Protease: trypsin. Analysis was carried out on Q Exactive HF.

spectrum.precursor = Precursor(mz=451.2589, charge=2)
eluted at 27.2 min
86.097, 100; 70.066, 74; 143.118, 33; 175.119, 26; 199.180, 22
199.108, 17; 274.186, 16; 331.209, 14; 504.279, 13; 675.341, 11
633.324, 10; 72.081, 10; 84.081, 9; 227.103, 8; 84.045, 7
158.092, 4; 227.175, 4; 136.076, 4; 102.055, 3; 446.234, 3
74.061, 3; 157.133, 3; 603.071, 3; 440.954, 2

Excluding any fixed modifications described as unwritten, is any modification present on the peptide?
No reportable modification.

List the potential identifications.
#1 LLTQDGVR | 99%

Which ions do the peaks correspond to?
  175.12 y1
  274.19 y2
  331.21 y3
  446.23 y4
  675.34 y6
  227.18 b2
  158.09 y1-NH3
  199.18 a2
  72.08 immonium V
  74.06 immonium T
  84.05 immonium Q-NH3
  86.10 immonium L/I

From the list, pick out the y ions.
y1, y2, y3, y4 and y6.

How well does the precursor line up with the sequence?
The calculated m/z is 451.2587, so the error is +0.4 ppm.